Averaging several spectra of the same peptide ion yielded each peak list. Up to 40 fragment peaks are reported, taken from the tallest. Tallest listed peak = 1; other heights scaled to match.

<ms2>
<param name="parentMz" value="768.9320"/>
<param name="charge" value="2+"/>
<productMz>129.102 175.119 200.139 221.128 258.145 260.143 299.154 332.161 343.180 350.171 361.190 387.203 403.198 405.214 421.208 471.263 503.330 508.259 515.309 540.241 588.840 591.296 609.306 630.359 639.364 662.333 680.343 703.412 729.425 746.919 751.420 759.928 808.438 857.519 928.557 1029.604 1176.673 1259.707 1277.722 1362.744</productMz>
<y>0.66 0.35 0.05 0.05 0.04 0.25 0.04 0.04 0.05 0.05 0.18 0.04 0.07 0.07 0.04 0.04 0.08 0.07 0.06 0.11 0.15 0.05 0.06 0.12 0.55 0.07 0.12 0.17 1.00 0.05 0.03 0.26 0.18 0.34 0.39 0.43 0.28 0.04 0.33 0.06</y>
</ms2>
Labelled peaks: 729.425 (y6), 639.364 (y11^2+), 1029.604 (y9), 928.557 (y8), 175.119 (y1), 857.519 (y7), 1277.722 (y11), 1176.673 (y10), 759.928 (parent-18^2+), 260.143 (b2), 808.438 (b7), 361.190 (b3), 703.412 (y12^2+), 588.840 (y10^2+), 680.343 (b6), 630.359 (y11-18^2+), 503.330 (y4), 508.259 (b4), 662.333 (b6-18), 609.306 (b5), 1362.744 (b12), 515.309 (y9^2+), 200.139 (int. AK), 343.180 (b3-18), 591.296 (b5-18), 350.171 (int. TFT), 421.208 (int. TFTA), 332.161 (b6-17^2+), 1259.707 (y11-18)
Sequence: MKTFTAKPETVKR
Confidence: high, 99%
Calculated mass: 1535.8494 Da | Matched intensity: 83% | Taxon: Escherichia coli | Order not fixed by the main ion series: P8-E9, T10-K12

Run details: The sample was prepared from Escherichia coli. For these spectra the fragmentation method was HCD.